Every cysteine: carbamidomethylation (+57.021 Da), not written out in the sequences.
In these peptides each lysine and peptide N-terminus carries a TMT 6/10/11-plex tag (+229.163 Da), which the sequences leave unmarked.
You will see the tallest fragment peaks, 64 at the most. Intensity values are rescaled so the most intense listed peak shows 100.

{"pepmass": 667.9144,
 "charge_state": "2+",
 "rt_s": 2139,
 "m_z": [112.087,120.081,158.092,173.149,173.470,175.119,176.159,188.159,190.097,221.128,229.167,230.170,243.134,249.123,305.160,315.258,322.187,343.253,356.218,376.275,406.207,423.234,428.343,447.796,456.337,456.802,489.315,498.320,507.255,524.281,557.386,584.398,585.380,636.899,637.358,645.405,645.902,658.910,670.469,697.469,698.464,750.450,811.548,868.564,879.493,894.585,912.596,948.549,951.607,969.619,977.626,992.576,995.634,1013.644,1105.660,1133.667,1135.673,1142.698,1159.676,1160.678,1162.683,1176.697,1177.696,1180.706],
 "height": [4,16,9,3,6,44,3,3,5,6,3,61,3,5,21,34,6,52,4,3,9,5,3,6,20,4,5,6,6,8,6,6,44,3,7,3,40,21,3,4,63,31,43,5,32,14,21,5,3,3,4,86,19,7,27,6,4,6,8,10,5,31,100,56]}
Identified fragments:
y1 +R	175.119
y2 +F	322.187
y3 +T	423.234
y4 +T	524.281
y6 +LL	750.450
y7 +E	879.493
y8 +I	992.576
b1 +I	343.253
b2 +I	456.337
b3 +E	585.380
b4 +L	698.464
b5 +L	811.548
b6 +T	912.596
b7 +T	1013.644
y1-17	158.092
y2-17	305.160
y3-17	406.207
y4-17	507.255
b6-18	894.585
b7-18	995.634
b8-18	1142.698
a1	315.258
a2	428.343
a3	557.386
a4	670.469
p-18^2	658.910
internal-TF-28	221.128
internal-IE	243.134
internal-TF	249.123
internal-IEL	356.218
immonium R-17	112.087
immonium F	120.081
tag ion	230.170
ID: IIELLTTFR
Estimated confidence: very high
Alternative assignments: nothing close
Molecular formula: C60[13C]4H108N13[15N]O16
Backbone bonds with an ion: 8 of 8
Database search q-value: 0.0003
From protein: Protein transport protein SEC24 (CTHT_0048450, G0SB06)
Position in protein: 707-715
Neutral mass: 1333.814 Da
Order taken from the database: none

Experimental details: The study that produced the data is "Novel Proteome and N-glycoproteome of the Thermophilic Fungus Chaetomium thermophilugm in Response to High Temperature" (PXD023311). Biological source: Thermochaetoides thermophila. The sample: strain: CGMCC 3.17990; material: mycelium; medium: CCM medium; time: 3 days growth; temperature: 30, 50 and 55 °C mixed in one TMT set; fraction: 18. The peptides come from proteins digested with trypsin. Fragmentation was carried out by HCD, with Q Exactive Plus as the instrument.